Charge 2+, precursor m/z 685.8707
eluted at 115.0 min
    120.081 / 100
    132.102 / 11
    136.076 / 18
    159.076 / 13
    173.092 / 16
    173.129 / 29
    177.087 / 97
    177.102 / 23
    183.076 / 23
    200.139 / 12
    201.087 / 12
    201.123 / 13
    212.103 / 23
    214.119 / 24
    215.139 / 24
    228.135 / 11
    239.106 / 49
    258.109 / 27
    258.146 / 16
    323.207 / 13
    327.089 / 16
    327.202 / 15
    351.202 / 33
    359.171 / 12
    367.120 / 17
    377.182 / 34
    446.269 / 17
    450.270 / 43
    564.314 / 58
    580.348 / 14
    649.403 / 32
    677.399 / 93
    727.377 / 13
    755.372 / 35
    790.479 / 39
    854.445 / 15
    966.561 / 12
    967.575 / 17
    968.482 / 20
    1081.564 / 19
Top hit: EAGFPPGVVNIITG
Probability: 0.99
Elemental formula: C63H99N15O19
Calculated mass: 1369.7242 Da
Matched intensity: 51%
Bond coverage: 8 of 13
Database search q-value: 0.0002
Taxon: Homo sapiens
Residues the ladder does not order: E1-A2, P5-V8, T13-G14
Explained peaks: immonium F 120.081 | y2 177.087 | int(PPGVVN) 564.314 | int(PPGVV) 450.270 | b8 755.372 | int(PPGV) 351.202 | b3 258.109 | b2-H2O 183.076 | b10 968.482 | b11 1081.564 | a2 173.092 | int(VNI) 327.202 | b9 854.445 | int(PGVVNI) 580.348 | y2-H2O 159.076 | a8 727.377 | y10 966.561 | b2 201.087

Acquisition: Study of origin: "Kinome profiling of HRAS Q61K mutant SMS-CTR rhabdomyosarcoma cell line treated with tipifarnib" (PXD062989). The material is from Homo sapiens. The sample: strain: SMS-CTR; material: rhabdomyosarcoma cell line; genotype: HRAS Q61K mutant; extract: multiplexed kinase inhibitor bead enrichment. The digestion used trypsin. Fragmentation by HCD; spectra measured on Q Exactive HF.